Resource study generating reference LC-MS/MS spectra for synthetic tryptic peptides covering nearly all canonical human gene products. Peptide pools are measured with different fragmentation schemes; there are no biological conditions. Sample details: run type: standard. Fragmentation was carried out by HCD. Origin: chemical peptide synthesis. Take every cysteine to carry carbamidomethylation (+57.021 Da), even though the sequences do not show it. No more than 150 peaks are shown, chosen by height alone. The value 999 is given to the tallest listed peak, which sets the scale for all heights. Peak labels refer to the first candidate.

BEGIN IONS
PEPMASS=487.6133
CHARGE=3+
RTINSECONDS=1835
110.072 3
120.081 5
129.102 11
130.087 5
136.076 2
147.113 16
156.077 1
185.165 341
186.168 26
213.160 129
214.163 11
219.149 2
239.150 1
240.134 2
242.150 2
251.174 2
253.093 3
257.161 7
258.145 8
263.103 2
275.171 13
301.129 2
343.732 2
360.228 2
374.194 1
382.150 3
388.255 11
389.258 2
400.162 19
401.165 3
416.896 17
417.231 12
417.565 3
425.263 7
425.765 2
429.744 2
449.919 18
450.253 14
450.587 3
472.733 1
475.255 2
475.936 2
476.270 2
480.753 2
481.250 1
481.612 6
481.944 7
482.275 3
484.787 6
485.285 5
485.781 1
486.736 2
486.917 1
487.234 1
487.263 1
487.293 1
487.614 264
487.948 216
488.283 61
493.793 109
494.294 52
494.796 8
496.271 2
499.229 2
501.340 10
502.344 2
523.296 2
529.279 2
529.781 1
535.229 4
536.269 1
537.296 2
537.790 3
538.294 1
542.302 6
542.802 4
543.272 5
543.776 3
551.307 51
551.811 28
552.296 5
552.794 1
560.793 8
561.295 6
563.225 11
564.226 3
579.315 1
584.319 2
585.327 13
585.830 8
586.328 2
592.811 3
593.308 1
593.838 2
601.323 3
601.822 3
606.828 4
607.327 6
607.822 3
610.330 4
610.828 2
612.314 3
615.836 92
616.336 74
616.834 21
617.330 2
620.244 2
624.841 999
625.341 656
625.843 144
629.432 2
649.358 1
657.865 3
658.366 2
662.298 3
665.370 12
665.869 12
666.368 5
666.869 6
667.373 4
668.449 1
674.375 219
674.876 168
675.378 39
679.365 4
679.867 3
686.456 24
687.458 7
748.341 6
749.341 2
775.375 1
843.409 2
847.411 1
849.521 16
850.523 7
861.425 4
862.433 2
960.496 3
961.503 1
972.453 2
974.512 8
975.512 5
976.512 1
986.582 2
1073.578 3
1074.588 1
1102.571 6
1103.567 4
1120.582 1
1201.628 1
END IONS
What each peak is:
y1 +K 147.11
y2 +Q 275.17
y3 +I 388.26
y4 +I 501.34
y4++ 251.17
y5 +K 629.43
y6 +G 686.46
y6++ 343.73
y7 +Y 849.52
y7++ 425.26
y8 +H 986.58
y8++ 493.79
y9++ +D 551.31
y10++ +F 624.84
y10+++ 416.90
y11++ +V 674.38
y11+++ 449.92
b2 +LV 213.16
b3 +F 360.23
b4 +D 475.26
b5 +H 612.31
b6 +Y 775.38
b8 +GK 960.50
b8++ 480.75
b9 +I 1073.58
b9++ 537.30
b10++ +I 593.84
b11++ +Q 657.87
y1-H2O 129.10
y1-NH3 130.09
y2-H2O 257.16
y2-NH3 258.15
y9-H2O++ 542.30
y10-H2O++ 615.84
y11-H2O++ 665.37
b10-NH3++ 585.33
a2 185.17
a5 584.32
precursor-H2O+++ 481.61
precursor+++ 487.61
internal IQ 242.15
internal DH 253.09
internal FD 263.10
internal HY 301.13
internal FDH 400.16
internal VFDH 499.23
internal FDHY 563.23
imm. H 110.07
imm. F 120.08
imm. Y 136.08
a2 isotope 186.17
b2 isotope 214.16
y3 isotope 389.26
internal FDH isotope 401.17
y10+++ isotope 417.23
y10+++ 2nd isotope 417.57
y7++ isotope 425.77
y11+++ isotope 450.25
y11+++ 2nd isotope 450.59
b8++ isotope 481.25
precursor-H2O+++ isotope 481.94
precursor-H2O+++ 2nd isotope 482.28
precursor+++ isotope 487.95
precursor+++ 2nd isotope 488.28
y8++ isotope 494.29
y8++ 2nd isotope 494.80
y4 isotope 502.34
y9-H2O++ isotope 542.80
y9++ isotope 551.81
internal FDHY isotope 564.23
b10-NH3++ isotope 585.83
b10-NH3++ 2nd isotope 586.33
y10-H2O++ isotope 616.34
y10-H2O++ 2nd isotope 616.83
y10++ isotope 625.34
y10++ 2nd isotope 625.84
b11++ isotope 658.37
y11-H2O++ isotope 665.87
y11-H2O++ 2nd isotope 666.37
y11-H2O++ 3rd isotope 666.87
y11++ isotope 674.88
y11++ 2nd isotope 675.38
y6 isotope 687.46
y7 isotope 850.52
b8 isotope 961.50
b9 isotope 1074.59
Top candidate: LVFDHYGKIIQK (confidence 0.99)
Modified residues: none; Calculated mass: 1459.8187 Da; Share of listed intensity explained: 96%; Cleavages seen: 11 of 11; Neutral mass: 1459.818 Da